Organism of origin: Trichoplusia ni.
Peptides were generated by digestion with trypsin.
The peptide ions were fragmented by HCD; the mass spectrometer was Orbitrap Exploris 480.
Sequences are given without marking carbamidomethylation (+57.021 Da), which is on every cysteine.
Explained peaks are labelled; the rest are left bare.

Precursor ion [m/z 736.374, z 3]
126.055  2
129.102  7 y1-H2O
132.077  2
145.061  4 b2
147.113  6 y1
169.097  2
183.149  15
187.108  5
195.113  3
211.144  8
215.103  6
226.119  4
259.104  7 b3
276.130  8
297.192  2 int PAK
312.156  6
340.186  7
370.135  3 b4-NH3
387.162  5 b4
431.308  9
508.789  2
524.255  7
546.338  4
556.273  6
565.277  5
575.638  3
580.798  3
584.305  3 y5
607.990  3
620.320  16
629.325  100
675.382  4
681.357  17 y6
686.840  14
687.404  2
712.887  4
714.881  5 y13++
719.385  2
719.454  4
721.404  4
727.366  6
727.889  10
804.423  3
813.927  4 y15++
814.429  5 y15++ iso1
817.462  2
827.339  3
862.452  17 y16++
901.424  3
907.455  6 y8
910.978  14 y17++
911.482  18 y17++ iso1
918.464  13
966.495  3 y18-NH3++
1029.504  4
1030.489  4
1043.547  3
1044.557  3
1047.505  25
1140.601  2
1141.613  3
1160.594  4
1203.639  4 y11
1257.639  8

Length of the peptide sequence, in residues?
Residue count: 21.

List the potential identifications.
SGNQPPPTPQPAKPEPPPQDK
P(correct): 99%

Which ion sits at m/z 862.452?
The annotation at m/z 862.452 is y16++, which stands for the last 16 residues (PPTPQPAKPEPPPQDK), charge 2+.

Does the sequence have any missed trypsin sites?
None.

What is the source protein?
non-specific serine/threonine protein kinase (LOC113498080, A0A7E5VZN1), residues 1591 to 1611.